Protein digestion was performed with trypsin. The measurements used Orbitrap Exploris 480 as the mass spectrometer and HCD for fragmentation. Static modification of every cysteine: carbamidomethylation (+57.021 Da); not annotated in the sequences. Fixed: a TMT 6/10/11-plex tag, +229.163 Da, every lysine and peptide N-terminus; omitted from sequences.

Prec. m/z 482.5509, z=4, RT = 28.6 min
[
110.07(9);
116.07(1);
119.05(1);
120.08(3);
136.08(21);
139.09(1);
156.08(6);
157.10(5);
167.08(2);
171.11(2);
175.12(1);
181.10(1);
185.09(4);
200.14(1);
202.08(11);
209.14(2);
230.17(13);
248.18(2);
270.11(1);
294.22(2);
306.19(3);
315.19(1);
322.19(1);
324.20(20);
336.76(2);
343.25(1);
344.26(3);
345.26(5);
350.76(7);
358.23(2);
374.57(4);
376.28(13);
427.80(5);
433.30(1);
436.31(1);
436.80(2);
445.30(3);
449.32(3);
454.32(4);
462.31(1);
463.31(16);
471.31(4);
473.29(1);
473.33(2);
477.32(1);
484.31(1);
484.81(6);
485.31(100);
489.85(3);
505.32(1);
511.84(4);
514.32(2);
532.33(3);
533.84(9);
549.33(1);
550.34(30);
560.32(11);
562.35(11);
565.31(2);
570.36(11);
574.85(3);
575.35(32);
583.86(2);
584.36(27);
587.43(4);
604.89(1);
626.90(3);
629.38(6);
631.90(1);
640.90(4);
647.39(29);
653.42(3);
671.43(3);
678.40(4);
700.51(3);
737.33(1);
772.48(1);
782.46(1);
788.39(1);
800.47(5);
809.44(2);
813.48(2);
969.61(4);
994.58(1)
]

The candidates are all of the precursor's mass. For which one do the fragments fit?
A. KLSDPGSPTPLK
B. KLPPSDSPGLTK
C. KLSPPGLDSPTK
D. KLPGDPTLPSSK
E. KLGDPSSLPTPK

It is D, KLPGDPTLPSSK.

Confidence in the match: high
Assignments: 157.10 [int(PS-CO)], 167.08 [int(PS-H2O)], 185.09 [int(PS)], 230.17 [tag ion], 270.11 [int(PGD)], 294.22 [b1++], 315.19 [y4-H2O++], 324.20 [y4++], 350.76 [b2++], 376.28 [y1], 427.80 [b4++], 445.30 [y2-H2O], 463.31 [y2], 485.31 [b5++], 532.33 [y3-H2O], 533.84 [b6++], 550.34 [y3], 575.35 [b7-H2O++], 584.36 [b7++], 587.43 [b1], 629.38 [y4-H2O], 631.90 [b8-H2O++], 640.90 [b8++], 647.39 [y4], 700.51 [b2], 969.61 [b5]